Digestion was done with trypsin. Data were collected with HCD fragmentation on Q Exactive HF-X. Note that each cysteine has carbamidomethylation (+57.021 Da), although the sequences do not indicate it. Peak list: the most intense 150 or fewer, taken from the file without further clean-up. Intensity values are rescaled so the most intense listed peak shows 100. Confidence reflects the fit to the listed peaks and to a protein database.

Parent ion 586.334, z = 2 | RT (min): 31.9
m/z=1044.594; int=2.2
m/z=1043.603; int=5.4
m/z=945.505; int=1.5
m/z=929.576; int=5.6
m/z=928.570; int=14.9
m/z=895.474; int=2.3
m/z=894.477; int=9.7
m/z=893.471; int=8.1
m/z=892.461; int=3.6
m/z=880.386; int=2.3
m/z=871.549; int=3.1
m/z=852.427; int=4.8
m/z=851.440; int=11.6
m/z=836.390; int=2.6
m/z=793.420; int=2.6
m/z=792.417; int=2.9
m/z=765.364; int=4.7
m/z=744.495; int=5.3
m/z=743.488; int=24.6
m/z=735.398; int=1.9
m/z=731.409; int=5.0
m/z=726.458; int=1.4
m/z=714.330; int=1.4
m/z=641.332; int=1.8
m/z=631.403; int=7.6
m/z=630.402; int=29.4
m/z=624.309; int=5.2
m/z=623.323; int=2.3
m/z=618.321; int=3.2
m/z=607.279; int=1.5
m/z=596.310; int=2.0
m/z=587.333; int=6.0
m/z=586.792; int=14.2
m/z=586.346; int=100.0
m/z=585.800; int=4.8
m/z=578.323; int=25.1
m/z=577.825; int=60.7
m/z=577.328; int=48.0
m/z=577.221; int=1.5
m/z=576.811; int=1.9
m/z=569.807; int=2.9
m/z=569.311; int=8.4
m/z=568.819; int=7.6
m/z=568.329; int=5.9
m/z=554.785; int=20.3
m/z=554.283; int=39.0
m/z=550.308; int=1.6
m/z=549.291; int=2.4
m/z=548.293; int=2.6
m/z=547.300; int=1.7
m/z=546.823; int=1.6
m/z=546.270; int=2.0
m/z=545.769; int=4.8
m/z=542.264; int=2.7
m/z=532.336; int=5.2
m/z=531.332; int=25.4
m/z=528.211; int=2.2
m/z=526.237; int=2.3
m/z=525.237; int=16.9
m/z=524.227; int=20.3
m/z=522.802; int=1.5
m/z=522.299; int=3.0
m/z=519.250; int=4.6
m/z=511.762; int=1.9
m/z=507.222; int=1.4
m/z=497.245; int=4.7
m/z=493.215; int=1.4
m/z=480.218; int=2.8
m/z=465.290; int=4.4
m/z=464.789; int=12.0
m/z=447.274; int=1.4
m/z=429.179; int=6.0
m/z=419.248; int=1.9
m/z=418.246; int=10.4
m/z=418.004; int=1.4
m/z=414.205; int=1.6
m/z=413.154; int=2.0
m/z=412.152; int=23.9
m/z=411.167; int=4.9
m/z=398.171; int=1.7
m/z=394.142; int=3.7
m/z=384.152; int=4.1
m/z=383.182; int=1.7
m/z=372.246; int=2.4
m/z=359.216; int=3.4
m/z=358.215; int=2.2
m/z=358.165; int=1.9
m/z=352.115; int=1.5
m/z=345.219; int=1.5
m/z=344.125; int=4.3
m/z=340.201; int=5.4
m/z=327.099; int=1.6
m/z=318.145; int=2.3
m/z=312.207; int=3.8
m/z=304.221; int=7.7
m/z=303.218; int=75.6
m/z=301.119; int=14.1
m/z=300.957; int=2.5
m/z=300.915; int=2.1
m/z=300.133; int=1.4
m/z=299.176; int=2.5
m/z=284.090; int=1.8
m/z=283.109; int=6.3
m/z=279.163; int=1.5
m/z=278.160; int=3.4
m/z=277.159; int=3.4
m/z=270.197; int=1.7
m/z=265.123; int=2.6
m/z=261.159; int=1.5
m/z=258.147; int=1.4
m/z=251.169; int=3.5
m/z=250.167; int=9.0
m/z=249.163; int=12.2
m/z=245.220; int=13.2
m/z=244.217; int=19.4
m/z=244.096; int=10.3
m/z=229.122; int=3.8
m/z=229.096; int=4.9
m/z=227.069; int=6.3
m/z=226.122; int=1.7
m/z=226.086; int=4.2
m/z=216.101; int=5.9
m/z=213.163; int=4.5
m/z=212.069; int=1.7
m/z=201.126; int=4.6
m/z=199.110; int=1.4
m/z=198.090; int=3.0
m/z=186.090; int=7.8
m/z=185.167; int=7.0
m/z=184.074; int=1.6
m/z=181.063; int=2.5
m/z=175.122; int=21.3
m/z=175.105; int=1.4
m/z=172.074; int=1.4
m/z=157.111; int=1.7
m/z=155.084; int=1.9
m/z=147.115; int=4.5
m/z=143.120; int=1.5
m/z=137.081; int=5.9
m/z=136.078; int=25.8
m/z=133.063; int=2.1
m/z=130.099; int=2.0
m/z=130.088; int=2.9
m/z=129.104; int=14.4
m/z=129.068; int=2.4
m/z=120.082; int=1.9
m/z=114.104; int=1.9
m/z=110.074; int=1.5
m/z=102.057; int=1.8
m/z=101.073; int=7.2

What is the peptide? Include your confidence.
1. QDGQLVLDKR (0.99)

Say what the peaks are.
[(175.122, "y(1)"), (303.218, "y(2)"), (418.246, "y(3)"), (531.332, "y(4)"), (630.402, "y(5)"), (743.488, "y(6)"), (372.246, "y(6)++"), (871.549, "y(7)"), (928.570, "y(8)"), (464.789, "y(8)++"), (1043.603, "y(9)"), (522.299, "y(9)++"), (244.096, "b(2)"), (301.119, "b(3)"), (429.179, "b(4)"), (542.264, "b(5)"), (641.332, "b(6)"), (157.111, "y(1)-H2O"), (726.458, "y(6)-NH3"), (226.086, "b(2)-H2O"), (227.069, "b(2)-NH3"), (283.109, "b(3)-H2O"), (284.090, "b(3)-NH3"), (411.167, "b(4)-H2O"), (412.152, "b(4)-NH3"), (525.237, "b(5)-NH3"), (623.323, "b(6)-H2O"), (624.309, "b(6)-NH3"), (851.440, "b(8)-H2O"), (852.427, "b(8)-NH3"), (101.073, "a(1)"), (216.101, "a(2)"), (577.328, "prec-H2O++"), (577.825, "prec-NH3++"), (185.167, "int. LV-CO"), (186.090, "int. GQ"), (201.126, "int. LD-CO"), (213.163, "int. LV"), (229.122, "int. LD"), (299.176, "int. GQL"), (414.205, "int. DGQL"), (304.221, "y(2) isotope"), (413.154, "b(4)-NH3 isotope"), (419.248, "y(3) isotope"), (465.290, "y(8)++ isotope"), (522.802, "y(9)++ isotope"), (526.237, "b(5)-NH3 isotope"), (532.336, "y(4) isotope"), (578.323, "prec-NH3++ isotope"), (631.403, "y(5) isotope"), (744.495, "y(6) isotope"), (929.576, "y(8) isotope")]
Probably co-isolated: NNDVLVKEEN, charge 2, m/z 587.30; its peaks: y(1) 133.063, b(2) 229.096, b(3) 344.125, y(4) 519.250, y(5) 618.321, y(8) 945.505